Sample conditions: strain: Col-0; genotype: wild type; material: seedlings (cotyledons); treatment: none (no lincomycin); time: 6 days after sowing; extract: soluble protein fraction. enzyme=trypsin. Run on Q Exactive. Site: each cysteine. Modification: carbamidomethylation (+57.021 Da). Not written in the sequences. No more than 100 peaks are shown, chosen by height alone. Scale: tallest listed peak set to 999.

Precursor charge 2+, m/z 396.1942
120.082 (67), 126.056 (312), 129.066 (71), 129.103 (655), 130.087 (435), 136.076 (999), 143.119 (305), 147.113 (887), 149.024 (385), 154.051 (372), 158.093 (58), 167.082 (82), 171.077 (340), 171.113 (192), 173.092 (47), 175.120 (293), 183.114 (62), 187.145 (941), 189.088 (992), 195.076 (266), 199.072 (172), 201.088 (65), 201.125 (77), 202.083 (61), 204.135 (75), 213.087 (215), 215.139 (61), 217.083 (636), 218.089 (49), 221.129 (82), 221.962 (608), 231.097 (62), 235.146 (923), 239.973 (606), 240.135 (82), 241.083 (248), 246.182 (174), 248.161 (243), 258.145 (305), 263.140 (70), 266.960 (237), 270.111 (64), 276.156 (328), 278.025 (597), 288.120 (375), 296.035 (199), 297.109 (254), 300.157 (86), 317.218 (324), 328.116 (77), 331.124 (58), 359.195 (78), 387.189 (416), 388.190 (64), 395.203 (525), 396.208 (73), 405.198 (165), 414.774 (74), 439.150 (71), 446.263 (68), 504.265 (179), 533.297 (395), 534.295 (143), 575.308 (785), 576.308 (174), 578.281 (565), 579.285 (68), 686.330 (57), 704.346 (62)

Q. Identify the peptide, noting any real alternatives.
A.
1. SEAVEEK: 99%

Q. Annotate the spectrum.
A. 147.113 (y1) | 276.156 (y2) | 405.198 (y3) | 504.265 (y4) | 575.308 (y5) | 704.346 (y6) | 217.083 (b2) | 288.120 (b3) | 387.189 (b4) | 129.103 (y1-H2O) | 130.087 (y1-NH3) | 258.145 (y2-H2O) | 686.330 (y6-H2O) | 199.072 (b2-H2O) | 270.111 (b3-H2O) | 189.088 (a2) | 359.195 (a4) | 300.157 (internal EAV) | 218.089 (b2 M+1) | 388.190 (b4 M+1) | 576.308 (y5 M+1)

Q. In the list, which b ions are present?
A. b2, b3 and b4.

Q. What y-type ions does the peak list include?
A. y1, y2, y3, y4, y5 and y6.